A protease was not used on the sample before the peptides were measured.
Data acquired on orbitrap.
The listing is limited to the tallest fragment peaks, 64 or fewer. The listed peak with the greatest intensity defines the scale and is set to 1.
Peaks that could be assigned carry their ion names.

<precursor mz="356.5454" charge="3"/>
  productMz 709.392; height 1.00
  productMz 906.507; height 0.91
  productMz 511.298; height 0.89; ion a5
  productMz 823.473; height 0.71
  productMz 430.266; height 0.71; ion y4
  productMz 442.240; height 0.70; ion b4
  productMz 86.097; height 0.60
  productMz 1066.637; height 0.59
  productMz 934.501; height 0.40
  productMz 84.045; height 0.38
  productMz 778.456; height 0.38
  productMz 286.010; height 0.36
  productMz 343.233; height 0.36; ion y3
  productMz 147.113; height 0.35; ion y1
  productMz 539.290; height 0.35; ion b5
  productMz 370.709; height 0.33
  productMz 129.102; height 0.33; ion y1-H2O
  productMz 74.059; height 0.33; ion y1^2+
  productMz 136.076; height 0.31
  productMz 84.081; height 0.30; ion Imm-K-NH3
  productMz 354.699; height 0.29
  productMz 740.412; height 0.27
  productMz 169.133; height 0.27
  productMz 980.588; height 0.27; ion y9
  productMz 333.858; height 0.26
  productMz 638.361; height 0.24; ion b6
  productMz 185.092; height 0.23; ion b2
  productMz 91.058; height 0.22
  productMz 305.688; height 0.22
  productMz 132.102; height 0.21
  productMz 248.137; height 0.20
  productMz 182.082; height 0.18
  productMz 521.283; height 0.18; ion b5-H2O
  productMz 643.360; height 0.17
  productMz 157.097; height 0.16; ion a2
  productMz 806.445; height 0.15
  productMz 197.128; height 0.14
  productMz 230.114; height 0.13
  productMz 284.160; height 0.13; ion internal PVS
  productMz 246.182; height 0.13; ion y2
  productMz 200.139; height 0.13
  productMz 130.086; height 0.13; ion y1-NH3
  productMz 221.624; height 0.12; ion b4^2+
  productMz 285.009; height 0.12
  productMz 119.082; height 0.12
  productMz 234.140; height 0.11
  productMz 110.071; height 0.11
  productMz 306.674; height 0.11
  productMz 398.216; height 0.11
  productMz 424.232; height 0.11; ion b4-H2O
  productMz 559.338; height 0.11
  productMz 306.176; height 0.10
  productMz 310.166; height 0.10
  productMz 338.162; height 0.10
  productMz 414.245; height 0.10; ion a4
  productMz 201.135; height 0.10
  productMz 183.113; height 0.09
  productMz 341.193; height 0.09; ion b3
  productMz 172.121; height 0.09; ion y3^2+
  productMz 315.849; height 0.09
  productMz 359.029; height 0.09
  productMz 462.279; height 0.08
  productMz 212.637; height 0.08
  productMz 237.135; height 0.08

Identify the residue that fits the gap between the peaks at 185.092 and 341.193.
The distance between the peaks is 156.101, which fits the residue mass of arginine (R), 156.101.

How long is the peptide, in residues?
It contains 10 residues.

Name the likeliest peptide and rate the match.
SPRTPVSPVK (confidence 0.99)

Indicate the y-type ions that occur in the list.
y1, y2, y3, y4 and y9.

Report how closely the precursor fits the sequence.
The m/z should be 356.5451 in theory, so the error is +0.8 ppm.